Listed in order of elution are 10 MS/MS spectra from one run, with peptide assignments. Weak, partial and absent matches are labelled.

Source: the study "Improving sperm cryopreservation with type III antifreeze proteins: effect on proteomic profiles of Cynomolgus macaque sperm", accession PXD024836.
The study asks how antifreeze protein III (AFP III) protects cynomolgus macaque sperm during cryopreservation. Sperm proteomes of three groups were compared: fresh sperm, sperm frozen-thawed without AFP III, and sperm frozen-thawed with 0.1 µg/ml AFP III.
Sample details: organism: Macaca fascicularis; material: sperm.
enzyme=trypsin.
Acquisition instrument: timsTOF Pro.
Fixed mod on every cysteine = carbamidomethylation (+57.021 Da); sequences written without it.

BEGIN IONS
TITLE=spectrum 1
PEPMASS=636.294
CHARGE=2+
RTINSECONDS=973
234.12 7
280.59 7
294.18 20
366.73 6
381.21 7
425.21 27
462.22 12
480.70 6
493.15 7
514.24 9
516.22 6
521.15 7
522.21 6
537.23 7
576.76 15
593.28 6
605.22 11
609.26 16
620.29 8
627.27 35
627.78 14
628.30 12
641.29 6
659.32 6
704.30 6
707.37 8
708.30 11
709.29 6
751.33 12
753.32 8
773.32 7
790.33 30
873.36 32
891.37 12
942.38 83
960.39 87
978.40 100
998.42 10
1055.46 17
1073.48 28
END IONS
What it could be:
1. TPIST[Dehydrated]YSDSYR, low
2. TPIS[Dehydrated]TYSDSYR, very low
These differ only in where the modification sits.
Observed mass: 1270.573 Da
Ion assignments, taking the likeliest candidate:
425.21 y3
627.27 y5
790.33 y6
873.36 y7
960.39 y8
480.70 y8^2
1073.48 y9
609.26 y5-18
942.38 y8-18
1055.46 y9-18
576.76 y10-18^2
294.18 b3-18
381.21 b4-18
627.78 p-17^2

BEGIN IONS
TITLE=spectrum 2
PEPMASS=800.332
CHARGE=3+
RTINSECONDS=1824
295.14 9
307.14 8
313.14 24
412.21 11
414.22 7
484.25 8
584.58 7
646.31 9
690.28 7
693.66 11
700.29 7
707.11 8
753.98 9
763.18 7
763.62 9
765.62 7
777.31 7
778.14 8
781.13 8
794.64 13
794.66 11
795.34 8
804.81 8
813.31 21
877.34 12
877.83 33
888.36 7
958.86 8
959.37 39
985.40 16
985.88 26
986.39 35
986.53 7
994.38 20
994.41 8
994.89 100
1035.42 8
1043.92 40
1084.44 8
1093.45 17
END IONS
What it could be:
1. GS[Dehydrated]SVVAYEGQSWHDYCFHCK, very low
2. GSS[Dehydrated]VVAYEGQSWHDYCFHCK, very low
These differ only in where the modification sits.
Observed mass: 2397.974 Da
Ion assignments, taking the likeliest candidate:
307.14 y2
877.34 y13^2
958.86 y14^2
994.41 y15^2
1043.92 y16^2
1093.45 y17^2
313.14 b4
412.21 b5
646.31 b7
985.40 y15-18^2
985.88 y15-17^2
1035.42 y16-17^2
1084.44 y17-18^2
295.14 b4-18
794.66 p-17^3
986.39 y15-17^2 iso1

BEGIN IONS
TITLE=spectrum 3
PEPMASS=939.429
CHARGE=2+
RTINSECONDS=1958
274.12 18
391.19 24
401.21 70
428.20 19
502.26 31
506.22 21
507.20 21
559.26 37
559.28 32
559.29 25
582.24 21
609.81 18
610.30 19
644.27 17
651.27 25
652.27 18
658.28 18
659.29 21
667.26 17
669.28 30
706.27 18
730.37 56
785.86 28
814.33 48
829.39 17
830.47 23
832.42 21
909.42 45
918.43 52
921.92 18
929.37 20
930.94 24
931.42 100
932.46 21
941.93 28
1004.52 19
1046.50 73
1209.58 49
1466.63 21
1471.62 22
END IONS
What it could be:
1. GFSVDYYNTTK[Carbamyl]GTPER, low
Observed mass: 1876.843 Da
Ion assignments:
401.21 y3
502.26 y4
559.28 y5
730.37 y6
932.46 y8
1046.50 y9
1209.58 y10
391.19 b4
506.22 b5
669.28 b6
274.12 b3-18
651.27 b6-18
814.33 b7-18
929.37 b8-17
930.94 p-17^2

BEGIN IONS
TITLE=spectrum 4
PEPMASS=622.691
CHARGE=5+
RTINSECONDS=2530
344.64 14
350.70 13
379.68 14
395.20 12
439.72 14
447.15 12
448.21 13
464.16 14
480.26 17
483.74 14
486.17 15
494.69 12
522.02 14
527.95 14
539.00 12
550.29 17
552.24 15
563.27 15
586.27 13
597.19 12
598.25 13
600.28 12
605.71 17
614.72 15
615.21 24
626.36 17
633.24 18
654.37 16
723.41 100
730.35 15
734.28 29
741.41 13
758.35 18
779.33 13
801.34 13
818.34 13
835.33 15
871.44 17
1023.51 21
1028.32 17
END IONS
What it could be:
1. FTSTCHFTYPASHDLHLAQGDPN[Ammonia-loss]QLLR, very low
2. FTSTCHFTYPASHDLHLAQGDPNQ[Ammonia-loss]LLR, very low
These differ only in where the modification sits.
Observed mass: 3108.419 Da
Ion assignments, taking the likeliest candidate:
626.36 y5
723.41 y6
1023.51 y9
439.72 y8-17^2

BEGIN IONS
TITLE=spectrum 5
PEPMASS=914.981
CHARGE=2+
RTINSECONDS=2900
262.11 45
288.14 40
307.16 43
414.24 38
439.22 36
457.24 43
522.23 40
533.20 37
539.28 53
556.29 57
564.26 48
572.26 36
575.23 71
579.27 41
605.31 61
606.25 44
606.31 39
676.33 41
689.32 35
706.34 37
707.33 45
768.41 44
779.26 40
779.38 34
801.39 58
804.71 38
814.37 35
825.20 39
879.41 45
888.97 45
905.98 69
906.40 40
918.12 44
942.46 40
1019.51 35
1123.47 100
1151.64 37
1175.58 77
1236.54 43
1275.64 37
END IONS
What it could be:
1. QLSQVVDGGGIGIIEESK, low
2. SKAGPLDVGLRGAM[Oxidation]PTSR, very low
Another sequence also explains some of the peaks.
Observed mass: 1827.947 Da
Ion assignments, taking the likeliest candidate:
605.31 y5
457.24 b4
539.28 b5-17
905.98 p-18^2

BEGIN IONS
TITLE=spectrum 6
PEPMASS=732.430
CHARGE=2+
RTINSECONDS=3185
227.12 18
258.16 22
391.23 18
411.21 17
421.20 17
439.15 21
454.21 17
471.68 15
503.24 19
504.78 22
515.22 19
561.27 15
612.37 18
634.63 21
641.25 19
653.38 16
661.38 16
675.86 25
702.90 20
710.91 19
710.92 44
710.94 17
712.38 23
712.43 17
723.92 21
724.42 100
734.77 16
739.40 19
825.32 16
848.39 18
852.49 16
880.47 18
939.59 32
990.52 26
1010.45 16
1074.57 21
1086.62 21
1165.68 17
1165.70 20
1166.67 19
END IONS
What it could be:
1. [Carbamyl]-VRPELTLVQPLR, very low
Observed mass: 1462.845 Da
Ion assignments:
612.37 y5
939.59 y8
1165.68 y10
739.40 b6
852.49 b7
723.92 p-17^2

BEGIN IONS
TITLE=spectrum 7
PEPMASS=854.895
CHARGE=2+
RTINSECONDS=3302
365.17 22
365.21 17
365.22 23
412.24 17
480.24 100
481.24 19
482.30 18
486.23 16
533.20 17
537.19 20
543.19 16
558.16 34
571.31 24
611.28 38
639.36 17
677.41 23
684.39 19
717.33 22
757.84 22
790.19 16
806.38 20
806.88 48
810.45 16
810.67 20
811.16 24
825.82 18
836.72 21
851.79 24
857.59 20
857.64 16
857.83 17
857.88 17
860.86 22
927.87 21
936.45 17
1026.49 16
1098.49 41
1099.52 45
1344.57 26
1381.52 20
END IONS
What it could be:
1. PPGLDMPFSNTTEFR, medium
Observed mass: 1707.775 Da
Ion assignments:
1344.57 y11
757.84 y13^2
806.38 y14^2
365.22 b4
480.24 b5
611.28 b6

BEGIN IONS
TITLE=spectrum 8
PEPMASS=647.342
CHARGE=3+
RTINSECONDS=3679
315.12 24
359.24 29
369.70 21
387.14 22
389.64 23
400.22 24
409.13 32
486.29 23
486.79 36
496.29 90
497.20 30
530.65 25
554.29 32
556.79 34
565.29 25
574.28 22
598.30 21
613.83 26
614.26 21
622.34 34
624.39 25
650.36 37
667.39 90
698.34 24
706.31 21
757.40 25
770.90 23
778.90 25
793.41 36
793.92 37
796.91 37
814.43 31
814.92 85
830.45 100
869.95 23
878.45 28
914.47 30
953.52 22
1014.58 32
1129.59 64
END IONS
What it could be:
1. LAQAQDALDALYK[Carbamyl]HLAR, fairly high
Modified residues: carbamylation on K13 | Molecular formula: C85H138N26O26 | Bonds covered: 10 of 16 | Observed mass: 1939.004 Da
Ion assignments:
359.24 y3
496.29 y4
667.39 y5
830.45 y6
1014.58 y8
1129.59 y9
778.90 y13^2
814.43 y14^2
878.45 y15^2
698.34 b7
650.36 y5-17
556.79 y9-17^2
869.95 y15-17^2
793.41 b8-18
315.12 internal-AQD

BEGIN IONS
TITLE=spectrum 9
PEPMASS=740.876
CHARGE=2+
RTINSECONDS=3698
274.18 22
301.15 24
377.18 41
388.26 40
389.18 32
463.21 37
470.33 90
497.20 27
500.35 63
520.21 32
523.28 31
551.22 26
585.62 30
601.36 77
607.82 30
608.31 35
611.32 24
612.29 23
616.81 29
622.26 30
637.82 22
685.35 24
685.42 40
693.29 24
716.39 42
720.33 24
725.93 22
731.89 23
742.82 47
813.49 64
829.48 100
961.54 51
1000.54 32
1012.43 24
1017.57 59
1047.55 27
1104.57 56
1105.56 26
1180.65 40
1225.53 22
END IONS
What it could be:
1. TFQGSMIDMPLLK, high
Modified residues: none | Molecular formula: C66H109N15O19S2 | Bonds covered: 7 of 12 | Observed mass: 1479.737 Da
Ion assignments:
470.33 y4
601.36 y5
716.39 y6
829.48 y7
1047.55 y9
1104.57 y10
616.81 y11^2
377.18 b3
607.82 y11-18^2
608.31 y11-17^2
389.18 internal-GSMI

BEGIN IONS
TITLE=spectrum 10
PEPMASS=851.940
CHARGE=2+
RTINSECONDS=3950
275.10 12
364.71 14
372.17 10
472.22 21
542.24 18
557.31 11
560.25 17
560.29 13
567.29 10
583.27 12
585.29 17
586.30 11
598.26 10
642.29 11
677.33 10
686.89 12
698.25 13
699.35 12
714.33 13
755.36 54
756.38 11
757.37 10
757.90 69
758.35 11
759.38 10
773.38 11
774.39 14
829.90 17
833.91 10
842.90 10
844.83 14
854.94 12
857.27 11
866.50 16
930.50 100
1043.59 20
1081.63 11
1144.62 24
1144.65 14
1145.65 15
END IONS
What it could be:
1. TSPCLTLPDVM[Oxidation]LLAR, fairly high
Modified residues: oxidation on M11 | Molecular formula: C73H127N19O23S2 | Bonds covered: 4 of 14 | Observed mass: 1701.865 Da
Ion assignments:
930.50 y8
1043.59 y9
1144.65 y10
757.90 y13^2
773.38 b7
866.50 y8-64
642.29 b6-18
755.36 b7-18
1145.65 y10 iso1